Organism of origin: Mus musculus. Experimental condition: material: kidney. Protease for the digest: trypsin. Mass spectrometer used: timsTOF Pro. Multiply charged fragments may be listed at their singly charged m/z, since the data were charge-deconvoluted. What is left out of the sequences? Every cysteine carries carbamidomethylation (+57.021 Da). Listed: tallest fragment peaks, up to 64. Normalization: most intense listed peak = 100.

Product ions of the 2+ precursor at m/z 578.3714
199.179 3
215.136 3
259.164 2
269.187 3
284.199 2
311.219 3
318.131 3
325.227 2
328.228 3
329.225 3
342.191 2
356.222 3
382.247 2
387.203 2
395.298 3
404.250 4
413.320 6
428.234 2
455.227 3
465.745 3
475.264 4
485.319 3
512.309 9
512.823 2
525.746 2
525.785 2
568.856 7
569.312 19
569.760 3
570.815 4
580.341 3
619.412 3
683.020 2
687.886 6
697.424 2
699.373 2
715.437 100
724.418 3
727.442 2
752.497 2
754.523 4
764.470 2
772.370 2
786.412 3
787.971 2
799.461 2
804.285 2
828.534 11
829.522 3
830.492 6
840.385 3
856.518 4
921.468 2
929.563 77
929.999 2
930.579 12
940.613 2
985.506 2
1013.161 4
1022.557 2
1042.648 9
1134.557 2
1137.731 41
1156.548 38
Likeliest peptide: LLTLPK[+86.0368]SIGK
Conf.: probable
Elemental formula: C54H98N12O15; Theoretical neutral mass: 1154.7275 Da; Precursor mass error: +0.7 ppm; Explained intensity: 47%; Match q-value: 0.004; Protein: Leucine-rich repeat-containing protein 1 (Lrrc1, Q80VQ1); Location: 301-310; Protein's organism: Mus musculus; Neutral mass: 1154.728 Da
Ions assigned:
ion	m/z
a_2	199.179
b_3	328.228
y_4	404.250
internal LPK[+86.0368]S	512.309
y_9-H2O^2+	512.823
y_6-H2O	697.424
y_6	715.437
b_6	752.497
y_7	828.534
y_8	929.563
y_9	1042.648